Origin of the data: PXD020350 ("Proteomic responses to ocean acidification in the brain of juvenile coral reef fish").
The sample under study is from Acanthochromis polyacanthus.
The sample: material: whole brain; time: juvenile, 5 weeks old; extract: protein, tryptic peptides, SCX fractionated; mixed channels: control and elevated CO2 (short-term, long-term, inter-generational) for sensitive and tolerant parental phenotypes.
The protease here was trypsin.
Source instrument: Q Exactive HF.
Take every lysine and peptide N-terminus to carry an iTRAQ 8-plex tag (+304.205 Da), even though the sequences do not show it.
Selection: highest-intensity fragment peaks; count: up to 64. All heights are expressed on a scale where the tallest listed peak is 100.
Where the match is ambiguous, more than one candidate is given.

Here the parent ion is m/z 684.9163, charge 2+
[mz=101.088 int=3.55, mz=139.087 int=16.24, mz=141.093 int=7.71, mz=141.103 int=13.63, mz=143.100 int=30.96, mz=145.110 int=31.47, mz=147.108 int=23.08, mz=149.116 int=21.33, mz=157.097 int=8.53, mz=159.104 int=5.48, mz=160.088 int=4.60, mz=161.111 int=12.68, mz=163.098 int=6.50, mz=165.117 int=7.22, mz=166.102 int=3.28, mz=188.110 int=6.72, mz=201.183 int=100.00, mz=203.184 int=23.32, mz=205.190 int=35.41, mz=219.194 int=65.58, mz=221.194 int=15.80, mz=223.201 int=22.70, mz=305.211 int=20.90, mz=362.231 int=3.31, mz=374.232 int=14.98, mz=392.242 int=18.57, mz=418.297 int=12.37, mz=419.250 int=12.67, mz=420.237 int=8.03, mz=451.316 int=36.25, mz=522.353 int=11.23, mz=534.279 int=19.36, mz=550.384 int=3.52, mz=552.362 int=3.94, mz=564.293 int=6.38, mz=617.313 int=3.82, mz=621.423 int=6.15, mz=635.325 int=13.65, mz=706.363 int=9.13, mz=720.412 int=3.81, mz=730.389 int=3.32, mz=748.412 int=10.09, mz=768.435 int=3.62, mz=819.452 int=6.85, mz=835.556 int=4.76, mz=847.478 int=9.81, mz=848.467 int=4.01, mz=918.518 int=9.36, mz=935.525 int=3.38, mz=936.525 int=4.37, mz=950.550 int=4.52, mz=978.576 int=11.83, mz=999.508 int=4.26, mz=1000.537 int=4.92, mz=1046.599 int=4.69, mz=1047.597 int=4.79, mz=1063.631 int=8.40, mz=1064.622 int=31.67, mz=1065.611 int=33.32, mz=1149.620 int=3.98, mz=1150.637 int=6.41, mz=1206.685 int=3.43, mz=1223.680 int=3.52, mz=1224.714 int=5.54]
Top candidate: NDTIVAK - 99%
Modifications: only the fixed ones
Theoretical neutral mass: 1367.8234 Da
Precursor mass error: -3.9 ppm
Explained intensity: 19%
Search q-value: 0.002
Protein: 40S ribosomal protein S21 (A0A3Q1EIM8)
Taxon: Acanthochromis polyacanthus
Stretches of unproven order: none
Interpreted peaks: 305.21 is intact tag, 419.25 is b1, 451.32 is y1, 522.35 is y2, 534.28 is b2, 617.31 is b3-H2O, 621.42 is y3, 635.33 is b3, 720.41 is a4, 748.41 is b4, 835.56 is y5, 847.48 is b5, 918.52 is b6